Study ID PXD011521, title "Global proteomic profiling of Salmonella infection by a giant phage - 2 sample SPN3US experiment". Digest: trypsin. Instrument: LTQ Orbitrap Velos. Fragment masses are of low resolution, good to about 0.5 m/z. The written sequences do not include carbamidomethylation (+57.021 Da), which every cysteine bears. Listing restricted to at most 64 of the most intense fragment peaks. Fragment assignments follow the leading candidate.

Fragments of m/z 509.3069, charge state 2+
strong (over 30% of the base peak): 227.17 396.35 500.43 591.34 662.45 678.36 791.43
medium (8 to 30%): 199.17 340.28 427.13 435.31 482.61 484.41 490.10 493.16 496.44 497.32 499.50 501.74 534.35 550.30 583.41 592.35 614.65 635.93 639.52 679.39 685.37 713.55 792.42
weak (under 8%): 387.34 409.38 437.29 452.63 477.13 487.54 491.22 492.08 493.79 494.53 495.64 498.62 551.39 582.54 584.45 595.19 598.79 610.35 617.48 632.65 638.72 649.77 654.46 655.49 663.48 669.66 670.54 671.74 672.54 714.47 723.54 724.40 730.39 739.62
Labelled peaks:
- 435.31: y3
- 534.35: y4
- 591.34: y5
- 678.36: y6
- 791.43: y7
- 396.35: y7^2
- 227.17: b2
- 340.28: b3
- 484.41: b5
- 583.41: b6
- 730.39: b7
- 409.38: b4-H2O
- 199.17: a2
- 500.43: precursor-H2O^2
- 592.35: y5 isotope
- 679.39: y6 isotope
- 792.42: y7 isotope
Assignment: LLLSGVM(ox)LR
Conf.: almost certain
Modified residues: oxidation on M7
Monoisotopic mass: 1016.6052 Da
Mass error: -5.9 ppm
Matched intensity: 50%
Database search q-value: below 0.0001
Precursor neutral mass: 1016.599 Da
Order not shown by the fragments: L8-R9